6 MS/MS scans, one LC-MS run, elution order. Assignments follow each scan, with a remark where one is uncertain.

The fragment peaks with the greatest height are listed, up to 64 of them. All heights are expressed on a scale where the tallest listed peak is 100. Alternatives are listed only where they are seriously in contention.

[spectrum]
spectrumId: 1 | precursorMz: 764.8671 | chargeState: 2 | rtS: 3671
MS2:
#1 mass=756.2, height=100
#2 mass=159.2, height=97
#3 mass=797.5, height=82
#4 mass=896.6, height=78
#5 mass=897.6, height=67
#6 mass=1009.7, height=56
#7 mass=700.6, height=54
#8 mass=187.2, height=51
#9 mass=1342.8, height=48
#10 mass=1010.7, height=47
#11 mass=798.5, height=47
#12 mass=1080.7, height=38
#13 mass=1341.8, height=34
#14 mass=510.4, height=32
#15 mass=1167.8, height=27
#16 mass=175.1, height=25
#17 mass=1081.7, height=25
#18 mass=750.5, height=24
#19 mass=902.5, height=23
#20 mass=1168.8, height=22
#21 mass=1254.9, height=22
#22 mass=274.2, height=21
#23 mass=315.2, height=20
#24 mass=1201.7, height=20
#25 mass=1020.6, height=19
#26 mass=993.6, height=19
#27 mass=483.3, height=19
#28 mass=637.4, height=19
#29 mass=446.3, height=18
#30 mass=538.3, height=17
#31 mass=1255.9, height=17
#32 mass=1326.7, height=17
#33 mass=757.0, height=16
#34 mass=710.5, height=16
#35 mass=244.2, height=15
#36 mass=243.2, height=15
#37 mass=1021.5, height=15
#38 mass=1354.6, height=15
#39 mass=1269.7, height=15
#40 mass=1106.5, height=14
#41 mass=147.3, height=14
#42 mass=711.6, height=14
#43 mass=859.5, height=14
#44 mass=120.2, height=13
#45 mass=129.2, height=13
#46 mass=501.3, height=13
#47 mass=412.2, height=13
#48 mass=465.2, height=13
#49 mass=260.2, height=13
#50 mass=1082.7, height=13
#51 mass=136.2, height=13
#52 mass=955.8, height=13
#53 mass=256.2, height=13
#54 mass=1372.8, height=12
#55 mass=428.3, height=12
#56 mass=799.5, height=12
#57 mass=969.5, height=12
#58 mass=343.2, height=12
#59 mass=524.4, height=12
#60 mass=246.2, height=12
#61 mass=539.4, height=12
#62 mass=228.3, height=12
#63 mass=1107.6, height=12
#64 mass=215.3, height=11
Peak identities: 136.2 imm(Y), 175.1 y1, 215.3 a2, 243.2 b2, 501.3 b4-18, 700.6 y11^2, 756.2 p-18^2, 859.5 y7, 1106.5 y9-17, 1107.6 y9-17 iso1, 1269.7 y10-17, 1354.6 b11
First choice: ELYLEEALQNER, carrying a sodium ion in place of a proton (+21.982 Da) at an undetermined site, highly likely, 90%
Precursor neutral mass: 1527.720 Da

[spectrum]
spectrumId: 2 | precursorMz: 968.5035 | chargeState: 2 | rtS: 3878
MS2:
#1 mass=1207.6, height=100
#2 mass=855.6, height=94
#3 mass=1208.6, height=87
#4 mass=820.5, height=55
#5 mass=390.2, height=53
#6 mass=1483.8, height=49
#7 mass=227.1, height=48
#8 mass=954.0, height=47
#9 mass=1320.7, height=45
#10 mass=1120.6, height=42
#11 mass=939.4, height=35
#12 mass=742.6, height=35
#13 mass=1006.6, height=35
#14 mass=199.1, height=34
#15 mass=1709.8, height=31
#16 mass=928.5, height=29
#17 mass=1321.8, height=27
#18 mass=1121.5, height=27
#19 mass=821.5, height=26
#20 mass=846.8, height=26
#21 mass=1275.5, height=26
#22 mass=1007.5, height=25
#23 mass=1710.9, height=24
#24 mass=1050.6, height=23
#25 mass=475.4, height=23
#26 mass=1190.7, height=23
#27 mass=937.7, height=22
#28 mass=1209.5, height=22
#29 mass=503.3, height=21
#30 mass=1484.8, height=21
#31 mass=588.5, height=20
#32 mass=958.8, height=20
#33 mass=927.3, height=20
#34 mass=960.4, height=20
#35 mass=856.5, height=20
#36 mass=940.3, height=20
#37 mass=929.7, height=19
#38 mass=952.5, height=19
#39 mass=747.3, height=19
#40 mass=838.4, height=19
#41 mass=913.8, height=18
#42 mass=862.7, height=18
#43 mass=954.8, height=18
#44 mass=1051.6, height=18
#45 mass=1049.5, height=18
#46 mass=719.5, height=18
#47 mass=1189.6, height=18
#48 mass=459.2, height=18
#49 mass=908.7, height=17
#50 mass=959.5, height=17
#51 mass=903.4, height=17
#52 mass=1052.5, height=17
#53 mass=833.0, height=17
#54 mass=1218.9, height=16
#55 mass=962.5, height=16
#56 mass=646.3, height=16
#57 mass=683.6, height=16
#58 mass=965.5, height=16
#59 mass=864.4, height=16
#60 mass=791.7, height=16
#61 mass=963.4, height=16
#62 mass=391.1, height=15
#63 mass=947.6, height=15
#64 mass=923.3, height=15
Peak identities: 199.1 a2, 227.1 b2, 459.2 y3, 588.5 y4 or a5, 719.5 y5, 742.6 y11^2, 820.5 y6, 821.5 y6 iso1, 855.6 y13^2, 959.5 p-18^2, 1006.6 y7, 1007.5 y7 iso1, 1120.6 y8, 1121.5 y8 iso1, 1189.6 a10 or y9-18, 1207.6 y9, 1208.6 y9 iso1, 1320.7 y10, 1321.8 y10 iso1, 1483.8 y11, 1484.8 y11 iso1, 1709.8 y13, 1710.9 y13 iso1
First choice: ILPEYLSNWTMEK(cam)VR, more likely than not, 70% / none of these, less likely, 30%
Precursor neutral mass: 1934.992 Da

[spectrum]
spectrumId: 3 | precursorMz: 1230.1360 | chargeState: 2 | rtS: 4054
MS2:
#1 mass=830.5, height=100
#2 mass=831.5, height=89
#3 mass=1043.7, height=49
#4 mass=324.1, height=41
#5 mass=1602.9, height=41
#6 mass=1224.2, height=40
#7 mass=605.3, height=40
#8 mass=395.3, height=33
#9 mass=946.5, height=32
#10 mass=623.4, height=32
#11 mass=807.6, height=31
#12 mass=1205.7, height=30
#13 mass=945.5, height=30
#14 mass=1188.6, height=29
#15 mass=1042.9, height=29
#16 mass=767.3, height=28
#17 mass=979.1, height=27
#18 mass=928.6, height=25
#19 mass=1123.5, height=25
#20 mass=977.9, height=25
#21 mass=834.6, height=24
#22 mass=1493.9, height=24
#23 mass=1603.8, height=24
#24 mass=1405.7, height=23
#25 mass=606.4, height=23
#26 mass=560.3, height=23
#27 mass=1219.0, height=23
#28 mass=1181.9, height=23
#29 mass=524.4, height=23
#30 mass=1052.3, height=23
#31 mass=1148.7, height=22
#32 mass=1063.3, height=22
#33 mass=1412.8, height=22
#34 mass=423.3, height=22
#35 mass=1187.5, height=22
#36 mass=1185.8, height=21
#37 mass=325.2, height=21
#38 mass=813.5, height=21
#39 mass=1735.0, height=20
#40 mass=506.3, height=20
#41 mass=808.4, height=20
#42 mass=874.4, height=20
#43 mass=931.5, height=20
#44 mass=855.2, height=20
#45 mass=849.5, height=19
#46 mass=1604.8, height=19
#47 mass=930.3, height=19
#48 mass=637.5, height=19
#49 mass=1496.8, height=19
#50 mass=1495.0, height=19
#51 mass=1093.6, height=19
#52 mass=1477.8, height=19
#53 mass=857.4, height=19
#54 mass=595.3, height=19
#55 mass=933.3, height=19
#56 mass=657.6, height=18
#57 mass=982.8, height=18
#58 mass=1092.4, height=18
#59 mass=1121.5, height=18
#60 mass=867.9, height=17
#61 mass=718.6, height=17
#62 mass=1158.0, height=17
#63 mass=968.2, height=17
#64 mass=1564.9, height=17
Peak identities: 324.1 b3, 395.3 a4, 423.3 b4, 506.3 b5-18, 524.4 b5, 595.3 a6, 605.3 b6-18, 623.4 b6, 718.6 b7-18, 807.6 b8, 808.4 b8 iso1, 813.5 y8-17, 830.5 y8, 928.6 y9-17, 945.5 y9, 1052.3 b11, 1092.4 y10, 1121.5 b12-18, 1188.6 y11-17, 1205.7 y11, 1405.7 y13
First choice: GHEVTVLASSASILFDPNNSSALK picked at isotope +2, highly likely, 90%
Modifications: none
Calculated monoisotopic mass: 2456.2547 Da
Precursor neutral mass: 2458.257 Da (M+2 peak)

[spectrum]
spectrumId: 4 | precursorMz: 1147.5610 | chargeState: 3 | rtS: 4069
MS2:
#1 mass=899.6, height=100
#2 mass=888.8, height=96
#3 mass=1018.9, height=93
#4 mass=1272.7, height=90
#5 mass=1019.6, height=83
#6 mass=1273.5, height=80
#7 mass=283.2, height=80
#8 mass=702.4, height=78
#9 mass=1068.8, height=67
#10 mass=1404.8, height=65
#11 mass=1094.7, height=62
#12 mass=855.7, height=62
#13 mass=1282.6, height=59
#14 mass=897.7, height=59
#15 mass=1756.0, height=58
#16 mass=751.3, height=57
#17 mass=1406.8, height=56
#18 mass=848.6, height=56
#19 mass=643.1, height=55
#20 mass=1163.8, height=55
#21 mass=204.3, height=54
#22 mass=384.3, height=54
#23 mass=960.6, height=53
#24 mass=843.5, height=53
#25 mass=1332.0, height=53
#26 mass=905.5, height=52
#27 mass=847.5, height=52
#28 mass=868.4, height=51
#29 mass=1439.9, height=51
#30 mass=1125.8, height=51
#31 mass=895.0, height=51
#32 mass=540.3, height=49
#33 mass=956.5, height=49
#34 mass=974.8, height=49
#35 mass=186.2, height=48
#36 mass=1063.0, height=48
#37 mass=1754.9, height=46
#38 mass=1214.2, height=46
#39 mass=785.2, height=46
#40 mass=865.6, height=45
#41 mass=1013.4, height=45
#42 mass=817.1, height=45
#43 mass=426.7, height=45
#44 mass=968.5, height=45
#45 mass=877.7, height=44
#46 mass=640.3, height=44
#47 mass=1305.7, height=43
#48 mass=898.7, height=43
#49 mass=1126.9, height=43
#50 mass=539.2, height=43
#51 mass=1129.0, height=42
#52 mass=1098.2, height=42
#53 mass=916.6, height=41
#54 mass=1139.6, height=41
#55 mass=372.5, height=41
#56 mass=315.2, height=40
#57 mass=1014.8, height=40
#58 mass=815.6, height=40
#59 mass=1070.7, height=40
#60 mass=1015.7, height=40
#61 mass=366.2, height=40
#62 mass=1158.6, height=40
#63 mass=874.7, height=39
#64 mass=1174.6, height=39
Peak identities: 539.2 y5, 702.4 y6, 847.5 b8, 865.6 y23^3, 960.6 b9, 968.5 b26^3, 1018.9 y18^2, 1068.8 y19^2, 1070.7 b29^3, 1174.6 b11, 1305.7 b12, 1404.8 b13, 1754.9 y15, 1756.0 y15 iso1
First choice: FLK(cam)SGDAAIVDMVPGKPMC(cam)VESFSDYPPLGR, less likely, 35% / none of these, more likely than not, 65%
Precursor neutral mass: 3439.661 Da

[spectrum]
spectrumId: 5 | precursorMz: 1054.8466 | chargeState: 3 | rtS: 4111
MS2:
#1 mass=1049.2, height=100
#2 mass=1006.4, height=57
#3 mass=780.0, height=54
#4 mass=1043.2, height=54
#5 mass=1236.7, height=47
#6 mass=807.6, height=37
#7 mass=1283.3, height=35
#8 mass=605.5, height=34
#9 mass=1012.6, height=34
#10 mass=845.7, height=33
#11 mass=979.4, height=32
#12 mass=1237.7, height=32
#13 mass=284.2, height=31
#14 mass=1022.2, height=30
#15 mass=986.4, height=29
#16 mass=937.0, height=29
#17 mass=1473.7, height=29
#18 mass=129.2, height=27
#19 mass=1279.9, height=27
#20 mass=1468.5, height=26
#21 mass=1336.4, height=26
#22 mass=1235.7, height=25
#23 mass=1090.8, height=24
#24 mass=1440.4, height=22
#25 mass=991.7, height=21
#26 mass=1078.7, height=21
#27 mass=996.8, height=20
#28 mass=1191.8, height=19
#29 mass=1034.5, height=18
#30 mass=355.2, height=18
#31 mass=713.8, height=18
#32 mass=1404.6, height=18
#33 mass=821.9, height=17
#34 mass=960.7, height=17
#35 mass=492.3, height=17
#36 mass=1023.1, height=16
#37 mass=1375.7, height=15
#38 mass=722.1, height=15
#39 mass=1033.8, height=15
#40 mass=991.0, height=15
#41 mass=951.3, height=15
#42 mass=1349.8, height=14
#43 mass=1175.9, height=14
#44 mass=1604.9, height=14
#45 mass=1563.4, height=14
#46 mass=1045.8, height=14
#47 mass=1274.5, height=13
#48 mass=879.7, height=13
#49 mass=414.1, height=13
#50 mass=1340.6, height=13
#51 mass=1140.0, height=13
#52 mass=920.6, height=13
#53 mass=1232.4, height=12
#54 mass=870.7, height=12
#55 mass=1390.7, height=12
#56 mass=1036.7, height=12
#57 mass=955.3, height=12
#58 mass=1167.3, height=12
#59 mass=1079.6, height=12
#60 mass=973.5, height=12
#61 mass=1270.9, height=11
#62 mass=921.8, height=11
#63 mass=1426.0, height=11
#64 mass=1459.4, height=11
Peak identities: 129.2 y1-18, 284.2 y2, 355.2 y3, 414.1 b4, 492.3 y4, 605.5 y5, 780.0 b15^2, 807.6 y7, 845.7 b16^2, 870.7 y16-18^2, 879.7 y16^2, 920.6 y8, 937.0 y17^2 or b27^3, 951.3 b18^2, 960.7 b28^3, 979.4 y28^3, 986.4 y18^2 or b19^2, 991.7 y9, 1006.4 b29^3, 1012.6 y29^3, 1036.7 b11-18, 1043.2 b20^2, 1049.2 p-18^3, 1078.7 y10, 1079.6 y10 iso1, 1090.8 y20^2, 1140.0 y21^2, 1175.9 y22^2, 1191.8 y11 or b12, 1270.9 b25-18^2, 1279.9 b25^2, 1283.3 y24^2, 1336.4 b26^2, 1404.6 b27^2, 1440.4 b28^2, 1459.4 y28-18^2, 1468.5 y28^2, 1473.7 y14, 1604.9 y15
First choice: KVADALTNAVAHVDDMPNALSALSDLHAHK, carrying a calcium ion in place of two protons (+37.947 Da) at an undetermined site, highly likely, 90%
Precursor neutral mass: 3161.518 Da

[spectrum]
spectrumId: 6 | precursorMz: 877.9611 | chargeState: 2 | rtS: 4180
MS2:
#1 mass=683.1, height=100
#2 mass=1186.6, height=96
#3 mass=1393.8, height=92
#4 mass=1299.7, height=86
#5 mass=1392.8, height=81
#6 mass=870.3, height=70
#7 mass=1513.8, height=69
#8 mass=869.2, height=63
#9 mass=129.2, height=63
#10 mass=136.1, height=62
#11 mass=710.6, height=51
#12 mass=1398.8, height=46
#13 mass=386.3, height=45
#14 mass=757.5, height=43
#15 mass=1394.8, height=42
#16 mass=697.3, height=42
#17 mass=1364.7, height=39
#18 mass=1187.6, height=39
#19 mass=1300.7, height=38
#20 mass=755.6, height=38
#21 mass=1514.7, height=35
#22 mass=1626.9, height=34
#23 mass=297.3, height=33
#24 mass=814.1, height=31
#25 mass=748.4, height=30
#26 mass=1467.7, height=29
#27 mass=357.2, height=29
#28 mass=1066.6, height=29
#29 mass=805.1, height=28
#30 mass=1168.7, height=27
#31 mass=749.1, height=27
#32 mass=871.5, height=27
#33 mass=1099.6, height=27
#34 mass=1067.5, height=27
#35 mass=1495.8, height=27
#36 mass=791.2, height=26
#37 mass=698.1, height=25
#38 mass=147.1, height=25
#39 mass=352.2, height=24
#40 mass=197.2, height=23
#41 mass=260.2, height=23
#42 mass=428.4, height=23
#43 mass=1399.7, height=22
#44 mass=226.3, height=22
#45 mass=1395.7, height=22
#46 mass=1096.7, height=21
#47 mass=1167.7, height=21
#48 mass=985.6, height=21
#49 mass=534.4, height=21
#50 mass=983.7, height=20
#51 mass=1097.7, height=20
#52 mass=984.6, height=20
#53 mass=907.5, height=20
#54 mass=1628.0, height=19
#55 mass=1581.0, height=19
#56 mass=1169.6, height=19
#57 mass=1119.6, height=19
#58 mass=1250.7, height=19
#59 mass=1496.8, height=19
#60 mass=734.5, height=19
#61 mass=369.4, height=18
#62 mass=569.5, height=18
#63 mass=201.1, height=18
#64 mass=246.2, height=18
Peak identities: 129.2 y1-18, 147.1 y1, 260.2 y2, 357.2 b3, 428.4 a4, 569.5 b5, 683.1 b12^2, 748.4 b13^2 or y13-18^2, 757.5 y13^2, 805.1 b14^2 or y14-18^2, 814.1 y14^2, 869.2 p-18^2, 907.5 b8, 985.6 y8, 1099.6 y9, 1119.6 b10, 1186.6 y10, 1187.6 y10 iso1, 1250.7 b11, 1299.7 y11, 1300.7 y11 iso1, 1364.7 b12, 1398.8 y12, 1399.7 y12 iso1, 1495.8 b13, 1496.8 b13 iso1, 1513.8 y13, 1514.7 y13 iso1, 1626.9 y14, 1628.0 y14 iso1
First choice: KLDVLSNDLVMNMLK plus a sodium ion in place of a proton (+21.982 Da), site not determined, highly likely, 90%
Precursor neutral mass: 1753.908 Da

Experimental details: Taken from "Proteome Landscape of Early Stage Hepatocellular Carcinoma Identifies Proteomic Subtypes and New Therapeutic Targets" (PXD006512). The specimen is from Homo sapiens. Tissue lysed in T-PER, FASP tryptic digestion, high-pH reversed-phase tip fractionation into 6 fractions; nanoLC (C18, 78 min gradient) on Orbitrap Fusion, label-free DDA with HCD and ion-trap MS2. Cleaved with trypsin. The peptide ions were fragmented by HCD; the mass spectrometer was Orbitrap Fusion. Fragment m/z values are accurate only to about 0.5.